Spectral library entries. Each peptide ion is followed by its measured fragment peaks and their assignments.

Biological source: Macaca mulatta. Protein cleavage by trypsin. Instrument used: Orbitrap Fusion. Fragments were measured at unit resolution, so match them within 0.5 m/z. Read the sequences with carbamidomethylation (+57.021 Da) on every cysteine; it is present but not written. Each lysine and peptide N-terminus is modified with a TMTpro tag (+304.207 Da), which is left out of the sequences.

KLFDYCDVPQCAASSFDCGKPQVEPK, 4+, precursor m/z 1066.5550
Masse 548.3, Int. 56 [y2]
Masse 556.8, Int. 22 [b4++]
Masse 659.4, Int. 14
Masse 775.4, Int. 14
Masse 775.9, Int. 96 [b7++]
Masse 776.4, Int. 74 [y4]
Masse 776.9, Int. 15
Masse 825.4, Int. 88 [b8++]
Masse 825.9, Int. 88
Masse 826.5, Int. 34
Masse 827.1, Int. 10
Masse 872.1, Int. 39 [y18+++]
Masse 872.5, Int. 26
Masse 873.0, Int. 15
Masse 957.5, Int. 16
Masse 964.3, Int. 12
Masse 1000.5, Int. 20 [y12++]
Masse 1000.9, Int. 17
Masse 1001.6, Int. 95 [y6]
Masse 1002.6, Int. 35 [y6 iso1]
Masse 1018.5, Int. 11
Masse 1044.1, Int. 27 [y13++]
Masse 1044.7, Int. 13
Masse 1079.6, Int. 11 [y14++]
Masse 1088.2, Int. 20
Masse 1088.5, Int. 38
Masse 1088.9, Int. 24
Masse 1089.2, Int. 15
Masse 1089.6, Int. 18
Masse 1112.7, Int. 10 [b4]
Masse 1115.0, Int. 16 [y15++]
Masse 1125.8, Int. 11
Masse 1133.1, Int. 15
Masse 1195.6, Int. 15
Masse 1196.3, Int. 15
Masse 1197.1, Int. 18
Masse 1239.5, Int. 25 [b24+++]
Masse 1239.9, Int. 14
Masse 1307.1, Int. 16 [b17++]
Masse 1307.6, Int. 80
Masse 1308.2, Int. 100
Masse 1308.7, Int. 36
Masse 1309.2, Int. 15
Masse 1310.0, Int. 11
Masse 1357.2, Int. 18 [y19++]
Masse 1357.7, Int. 16
Masse 1358.1, Int. 13
Masse 1368.6, Int. 19
Masse 1369.3, Int. 16
Masse 1370.0, Int. 22
Masse 1370.3, Int. 24
Masse 1370.7, Int. 29
Masse 1371.1, Int. 14
Masse 1550.7, Int. 14 [b7]
Masse 1551.7, Int. 14 [b7 iso1]
Masse 1576.0, Int. 15
Masse 1576.7, Int. 22 [y22++]
Masse 1577.2, Int. 19
Masse 1631.7, Int. 13
Masse 1632.2, Int. 15 [b20++]
Masse 1632.7, Int. 13
Masse 1649.8, Int. 70 [b8]
Masse 1650.8, Int. 51
Masse 1651.8, Int. 17
Chance of being right: 0.99